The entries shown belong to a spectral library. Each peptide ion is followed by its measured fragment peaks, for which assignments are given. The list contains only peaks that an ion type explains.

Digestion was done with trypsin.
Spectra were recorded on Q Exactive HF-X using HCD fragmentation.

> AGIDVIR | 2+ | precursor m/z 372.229
101.07 -- 7 "a2" / 129.07 -- 10 "b2" / 158.09 -- 6 "y1-NH3" / 175.12 -- 44 "y1" /
271.18 -- 7 "y2-NH3" / 288.21 -- 10 "y2" / 387.28 -- 32 "y3" / 502.30 -- 100 "y4" /
615.39 -- 16 "y5" / 672.41 -- 37 "y6"
Conf.: 0.99

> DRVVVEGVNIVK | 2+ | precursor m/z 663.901
129.10 -- 74 "y1-H2O" / 130.09 -- 45 "y1-NH3" / 147.11 -- 100 "y1" / 246.18 -- 66 "y2" /
427.75 -- 19 "b8(2+)" / 484.77 -- 19 "b9(2+)" / 541.31 -- 20 "b10(2+)" / 606.39 -- 33 "y11(2+)" /
698.40 -- 18 "b6" / 755.42 -- 22 "b7" / 854.49 -- 28 "b8" / 968.53 -- 78 "b9" /
1053.62 -- 27 "a10" / 1081.61 -- 55 "b10" / 1180.69 -- 26 "b11"
Conf.: 0.98

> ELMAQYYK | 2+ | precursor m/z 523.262
101.07 -- 8 "imm. Q" / 102.06 -- 7 "a1" / 104.05 -- 65 "imm. M" / 129.10 -- 27 "y1-H2O" /
130.09 -- 22 "y1-NH3" / 136.08 -- 100 "imm. Y" / 147.11 -- 43 "y1" / 215.14 -- 75 "a2" /
225.13 -- 12 "b2-H2O" / 243.14 -- 17 "b2" / 310.18 -- 27 "y2" / 331.15 -- 21 "int. MAQ" /
346.19 -- 19 "a3" / 356.17 -- 34 "b3-H2O" / 363.17 -- 15 "int. AQY" / 473.25 -- 32 "y3" /
583.29 -- 7 "y4-H2O" / 584.28 -- 16 "y4-NH3" / 601.31 -- 20 "y4" / 672.34 -- 63 "y5" /
803.39 -- 46 "y6"
Conf.: 0.99